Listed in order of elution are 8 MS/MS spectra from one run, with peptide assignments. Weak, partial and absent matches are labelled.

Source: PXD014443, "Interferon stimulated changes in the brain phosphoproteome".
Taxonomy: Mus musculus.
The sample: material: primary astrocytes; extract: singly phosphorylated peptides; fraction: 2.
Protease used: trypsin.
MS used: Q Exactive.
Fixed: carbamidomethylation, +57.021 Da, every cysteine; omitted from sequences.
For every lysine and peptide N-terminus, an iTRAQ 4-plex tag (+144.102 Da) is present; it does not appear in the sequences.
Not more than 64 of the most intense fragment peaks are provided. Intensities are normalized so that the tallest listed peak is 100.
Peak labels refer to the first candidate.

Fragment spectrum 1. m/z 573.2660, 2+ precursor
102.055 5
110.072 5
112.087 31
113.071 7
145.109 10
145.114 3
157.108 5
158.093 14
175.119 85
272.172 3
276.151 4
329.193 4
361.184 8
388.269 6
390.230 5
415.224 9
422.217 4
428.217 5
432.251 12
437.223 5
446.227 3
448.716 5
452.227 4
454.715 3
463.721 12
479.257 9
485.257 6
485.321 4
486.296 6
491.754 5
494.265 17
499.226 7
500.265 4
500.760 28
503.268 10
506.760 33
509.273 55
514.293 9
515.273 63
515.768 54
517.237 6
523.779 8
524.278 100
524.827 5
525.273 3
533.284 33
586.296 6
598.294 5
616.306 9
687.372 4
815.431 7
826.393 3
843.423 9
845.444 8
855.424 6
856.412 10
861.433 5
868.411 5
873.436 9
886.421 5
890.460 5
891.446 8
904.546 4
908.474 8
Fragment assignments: 175.119 y1 +R, 361.184 y3 +GE, 276.151 b1 +M, 432.251 b2 +R, 157.108 y1-H2O, 158.093 y1-NH3, 517.237 y5-H3PO4, 616.306 y6-H3PO4, 415.224 b2-NH3, 514.293 b3-NH3, 687.372 b5-H3PO4, 873.436 b7-H3PO4, 437.223 b7-H3PO4++, 524.278 p-H3PO4++, 102.055 E immonium, 112.087 R-NH3 immonium, 145.109 intact tag
First choice: MRVSS[Phospho]GER
Match probability: 0.75
Could also be: MRVS[Phospho]SGER (0.20)
These differ only in where the modification sits.
Observed mass: 1144.517 Da

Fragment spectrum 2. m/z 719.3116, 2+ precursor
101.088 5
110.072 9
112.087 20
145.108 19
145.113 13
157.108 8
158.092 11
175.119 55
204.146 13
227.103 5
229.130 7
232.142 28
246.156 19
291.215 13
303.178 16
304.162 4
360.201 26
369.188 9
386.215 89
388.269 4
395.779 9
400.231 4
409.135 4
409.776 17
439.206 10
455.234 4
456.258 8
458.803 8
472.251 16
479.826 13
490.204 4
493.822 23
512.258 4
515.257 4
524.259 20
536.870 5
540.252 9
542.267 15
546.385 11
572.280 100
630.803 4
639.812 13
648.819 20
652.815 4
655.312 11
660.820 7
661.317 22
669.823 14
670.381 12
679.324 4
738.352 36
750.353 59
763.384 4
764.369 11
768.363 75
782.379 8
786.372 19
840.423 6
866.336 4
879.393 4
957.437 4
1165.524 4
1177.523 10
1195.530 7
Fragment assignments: 175.119 y1 +R, 386.215 y4 +PGG, 866.336 y8, 232.142 b1 +S, 303.178 b2 +A, 360.201 b3 +G, 572.280 b5 +PD, 157.108 y1-H2O, 158.092 y1-NH3, 369.188 y4-NH3, 455.234 y5-H3PO4, 542.267 y6-H3PO4, 768.363 y8-H3PO4, 1165.524 b12-H3PO4, 204.146 a1, 227.103 internal PE, 112.087 R-NH3 immonium, 145.108 intact tag
First choice: SAGPDPESS[Phospho]PGGR
Match probability: 0.85
Could also be: SAGPDPES[Phospho]SPGGR (0.10)
These differ only in where the modification sits.
Modified residues: phosphorylation on S9; Matched intensity: 49%; Observed mass: 1436.609 Da

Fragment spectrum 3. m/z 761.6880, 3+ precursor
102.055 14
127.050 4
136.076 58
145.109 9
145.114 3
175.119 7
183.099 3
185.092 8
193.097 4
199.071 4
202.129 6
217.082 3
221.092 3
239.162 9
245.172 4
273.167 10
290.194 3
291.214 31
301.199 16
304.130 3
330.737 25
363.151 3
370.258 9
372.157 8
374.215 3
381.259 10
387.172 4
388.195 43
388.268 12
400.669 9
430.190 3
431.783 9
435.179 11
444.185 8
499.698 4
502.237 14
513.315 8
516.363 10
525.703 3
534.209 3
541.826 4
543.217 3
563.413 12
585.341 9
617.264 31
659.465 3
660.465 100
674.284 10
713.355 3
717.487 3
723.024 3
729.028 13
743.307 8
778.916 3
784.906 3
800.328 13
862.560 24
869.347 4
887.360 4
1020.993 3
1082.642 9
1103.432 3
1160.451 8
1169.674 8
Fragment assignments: 291.214 y1 +K, 563.413 y2 +K, 660.465 y3 +P, 330.737 y3++, 381.259 y4++ +T, 862.560 y5 +T, 431.783 y5++, 513.315 y6++ +Y, 1082.642 y7 +G, 541.826 y7++, 1169.674 y8 +S, 585.341 y8++, 202.129 b1 +G, 273.167 b2 +A, 388.195 b3 +D, 502.237 b4 +N, 617.264 b5 +D, 674.284 b6 +G, 784.906 y13-H3PO4++, 743.307 b7-H3PO4, 800.328 b8-H3PO4, 887.360 b9-H3PO4, 1103.432 b11-H3PO4, 1160.451 b12-H3PO4, 245.172 a2, 729.028 p-H3PO4+++, 193.097 internal GY-CO, 199.071 internal SE-H2O, 217.082 internal SE, 221.092 internal GY, 370.258 internal PK, 102.055 E immonium, 136.076 Y immonium, 145.109 intact tag
First choice: GADNDGS[Phospho]GSESGYTTPKK
Match probability: 0.98
Could also be: -
Modified residues: phosphorylation on S7; Matched intensity: 77%; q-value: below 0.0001; Observed mass: 2282.042 Da

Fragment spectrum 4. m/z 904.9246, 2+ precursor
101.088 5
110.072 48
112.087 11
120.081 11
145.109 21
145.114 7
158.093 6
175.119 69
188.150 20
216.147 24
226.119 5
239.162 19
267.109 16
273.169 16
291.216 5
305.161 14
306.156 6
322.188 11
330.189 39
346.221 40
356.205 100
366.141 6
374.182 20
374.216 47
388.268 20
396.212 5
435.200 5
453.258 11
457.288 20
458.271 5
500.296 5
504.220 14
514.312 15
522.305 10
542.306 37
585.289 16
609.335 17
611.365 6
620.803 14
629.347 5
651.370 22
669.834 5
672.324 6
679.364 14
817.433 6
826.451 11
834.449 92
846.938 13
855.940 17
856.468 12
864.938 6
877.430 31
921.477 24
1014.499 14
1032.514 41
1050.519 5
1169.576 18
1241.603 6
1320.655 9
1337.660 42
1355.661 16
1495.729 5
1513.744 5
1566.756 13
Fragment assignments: 175.119 y1 +R, 322.188 y2 +F, 522.305 y4 +SI, 609.335 y5 +S, 834.449 y7 +PQ, 216.147 b1 +A, 273.169 b2 +G, 374.216 b3 +T, 542.306 b5 +PA, 679.364 b6 +H, 158.093 y1-NH3, 305.161 y2-NH3, 1032.514 y9-H3PO4, 1169.576 y10-H3PO4, 585.289 y10-H3PO4++, 620.803 y11-H3PO4++, 1337.660 y12-H3PO4, 1495.729 y14-H3PO4, 356.205 b3-H2O, 453.258 b4-H2O, 877.430 b8-H3PO4, 188.150 a1, 346.221 a3, 514.312 a5, 651.370 a6, 855.940 p-H3PO4++, 226.119 internal PQ, 267.109 internal HE, 306.156 internal PAH, 435.200 internal PAHE, 110.072 H immonium, 112.087 R-NH3 immonium, 120.081 F immonium, 145.109 intact tag
First choice: AGTPAHES[Phospho]PQSSIFR
Match probability: 0.99
Could also be: -
Modified residues: phosphorylation on S8; Matched intensity: 72%; Observed mass: 1807.835 Da

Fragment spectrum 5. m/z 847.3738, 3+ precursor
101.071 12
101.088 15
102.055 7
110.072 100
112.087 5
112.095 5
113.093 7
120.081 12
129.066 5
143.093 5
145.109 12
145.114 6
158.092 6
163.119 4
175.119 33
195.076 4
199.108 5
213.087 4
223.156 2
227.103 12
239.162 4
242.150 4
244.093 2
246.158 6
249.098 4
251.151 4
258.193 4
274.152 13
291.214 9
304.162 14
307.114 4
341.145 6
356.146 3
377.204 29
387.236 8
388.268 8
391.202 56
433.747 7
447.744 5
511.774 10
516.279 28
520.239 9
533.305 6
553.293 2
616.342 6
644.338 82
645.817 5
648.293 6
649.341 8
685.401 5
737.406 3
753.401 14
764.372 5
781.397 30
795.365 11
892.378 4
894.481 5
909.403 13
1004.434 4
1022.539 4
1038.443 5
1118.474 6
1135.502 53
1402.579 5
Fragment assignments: 175.119 y1 +R, 304.162 y2 +E, 520.239 y4 +SE, 648.293 y5 +Q, 795.365 y6 +F, 909.403 y7 +N, 1038.443 y8 +E, 1135.502 y9 +P, 274.152 b1 +E, 387.236 b2 +L, 516.279 b3 +E, 644.338 b4 +Q, 781.397 b5 +H, 391.202 b5++, 894.481 b6 +I, 447.744 b6++, 1022.539 b7 +Q, 511.774 b7++, 158.092 y1-NH3, 892.378 y7-NH3, 1118.474 y9-NH3, 764.372 b5-NH3, 553.293 b8-H3PO4++, 246.158 a1, 616.342 a4, 753.401 a5, 199.108 internal PE-CO, 213.087 internal DP, 223.156 internal HI-CO, 227.103 internal PE, 242.150 internal IQ, 244.093 internal EN, 251.151 internal HI, 341.145 internal PEN, 101.071 Q immonium, 102.055 E immonium, 110.072 H immonium, 112.087 R-NH3 immonium, 120.081 F immonium, 145.109 intact tag
First choice: ELEQHIQT[Phospho]SDPENFQSEER
Match probability: 0.75
Could also be: ELEQHIQTS[Phospho]DPENFQSEER (0.25)
These differ only in where the modification sits.
Observed mass: 2539.100 Da

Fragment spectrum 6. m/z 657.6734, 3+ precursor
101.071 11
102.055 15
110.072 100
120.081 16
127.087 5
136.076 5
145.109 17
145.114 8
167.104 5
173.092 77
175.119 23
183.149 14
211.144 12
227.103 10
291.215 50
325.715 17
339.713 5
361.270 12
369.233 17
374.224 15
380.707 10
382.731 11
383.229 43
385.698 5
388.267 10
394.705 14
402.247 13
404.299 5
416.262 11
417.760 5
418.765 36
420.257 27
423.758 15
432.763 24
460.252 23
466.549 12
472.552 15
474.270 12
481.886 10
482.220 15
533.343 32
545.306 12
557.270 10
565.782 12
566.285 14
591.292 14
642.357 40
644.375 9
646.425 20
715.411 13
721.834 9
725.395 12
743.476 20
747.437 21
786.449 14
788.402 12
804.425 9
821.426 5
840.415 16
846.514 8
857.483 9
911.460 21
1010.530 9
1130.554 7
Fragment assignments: 291.215 y1 +K, 420.257 y2 +E, 533.343 y3 +I, 646.425 y4 +L, 743.476 y5 +P, 402.247 y2-H2O, 788.402 b6-H3PO4, 394.705 b6-H3PO4++, 1130.554 b9-H3PO4, 565.782 b9-H3PO4++, 102.055 E immonium, 145.109 intact tag, 566.285 b9-H3PO4++ isotope
First choice: SRSTT[Phospho]ELNDPLIEK
Match probability: 0.35
Could also be: SRS[Phospho]TTELNDPLIEK (0.20); SRST[Phospho]TELNDPLIEK (0.20); S[Phospho]RSTTELNDPLIEK (0.15)
These differ only in where the modification sits.
Observed mass: 1969.998 Da

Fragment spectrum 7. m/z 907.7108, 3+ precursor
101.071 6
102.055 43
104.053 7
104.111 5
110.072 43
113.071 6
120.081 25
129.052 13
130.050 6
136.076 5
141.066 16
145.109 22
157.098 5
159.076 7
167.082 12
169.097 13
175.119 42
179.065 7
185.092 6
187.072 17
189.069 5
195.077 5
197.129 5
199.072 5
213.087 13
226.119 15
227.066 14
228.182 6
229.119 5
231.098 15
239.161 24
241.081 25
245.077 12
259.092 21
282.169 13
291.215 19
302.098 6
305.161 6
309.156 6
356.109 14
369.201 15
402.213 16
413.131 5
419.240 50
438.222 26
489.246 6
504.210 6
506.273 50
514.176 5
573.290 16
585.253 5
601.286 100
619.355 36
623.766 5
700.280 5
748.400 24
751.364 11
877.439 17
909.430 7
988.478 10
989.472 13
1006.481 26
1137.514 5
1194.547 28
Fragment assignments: 175.119 y1 +R, 419.240 y3 +PF, 506.273 y4 +S, 619.355 y5 +L, 748.400 y6 +E, 877.439 y7 +E, 1006.481 y8 +E, 1137.514 y9 +M, 1194.547 y10 +G, 282.169 b1 +H, 369.201 b2 +S, 305.161 y2-NH3, 402.213 y3-NH3, 489.246 y4-NH3, 988.478 y8-H2O, 438.222 b3-H3PO4, 601.286 b4-H3PO4, 504.210 b8-H2O++, 141.066 internal GT-H2O, 157.098 internal SP-CO, 159.076 internal GT, 167.082 internal SP-H2O, 169.097 internal PA, 185.092 internal SP, 187.072 internal EG, 189.069 internal GM, 213.087 internal TE-H2O, 226.119 internal PAG, 227.066 internal ED-H2O, 231.098 internal TE, 241.081 internal EE-H2O, 245.077 internal ED, 259.092 internal EE, 302.098 internal DEG, 585.253 internal PAGTEE, 102.055 E immonium, 104.053 M immonium, 110.072 H immonium, 120.081 F immonium, 136.076 Y immonium, 145.109 intact tag
First choice: HSS[Phospho]YPAGTEEDEGMEEELSPFR
Match probability: 0.80
Could also be: HSSYPAGT[Phospho]EEDEGMEEELSPFR (0.15)
These differ only in where the modification sits.
Observed mass: 2720.111 Da

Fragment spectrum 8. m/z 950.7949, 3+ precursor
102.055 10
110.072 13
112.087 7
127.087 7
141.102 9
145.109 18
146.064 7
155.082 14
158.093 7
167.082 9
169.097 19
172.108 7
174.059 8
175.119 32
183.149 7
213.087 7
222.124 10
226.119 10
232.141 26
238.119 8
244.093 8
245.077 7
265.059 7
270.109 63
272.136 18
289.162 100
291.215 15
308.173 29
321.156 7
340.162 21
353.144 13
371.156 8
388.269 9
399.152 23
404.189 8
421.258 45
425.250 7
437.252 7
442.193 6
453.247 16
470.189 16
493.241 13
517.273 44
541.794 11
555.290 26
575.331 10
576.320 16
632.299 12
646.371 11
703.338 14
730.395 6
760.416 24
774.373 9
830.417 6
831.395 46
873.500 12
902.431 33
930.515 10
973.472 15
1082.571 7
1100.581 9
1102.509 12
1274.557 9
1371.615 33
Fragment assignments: 175.119 y1 +R, 289.162 y2 +N, 404.189 y3 +D, 517.273 y4 +L, 632.299 y5 +D, 703.338 y6 +A, 774.373 y7 +A, 831.395 y8 +G, 902.431 y9 +A, 973.472 y10 +A, 1102.509 y11 +E, 1274.557 y13 +GD, 1371.615 y14 +P, 308.173 b1 +Y, 421.258 b2 +I, 575.331 b4 +PG, 646.371 b5 +A, 760.416 b6 +N, 873.500 b7 +L, 930.515 b8 +G, 158.093 y1-NH3, 272.136 y2-NH3, 1100.581 b10-H3PO4, 127.087 internal PG-CO, 141.102 internal PA-CO, 155.082 internal PG, 169.097 internal PA, 226.119 internal PGA, 245.077 internal DE, 265.059 internal S[Phospho]P, 270.109 internal PGD, 340.162 internal PGAN, 399.152 internal PGDE, 453.247 internal PGANL, 470.189 internal PGDEA, 102.055 E immonium, 112.087 R-NH3 immonium, 145.109 intact tag
First choice: YIPGANLGTS[Phospho]PALPGDEAAGAADLDNR
Match probability: 0.70
Could also be: YIPGANLGT[Phospho]SPALPGDEAAGAADLDNR (0.20)
These differ only in where the modification sits.
Observed mass: 2849.363 Da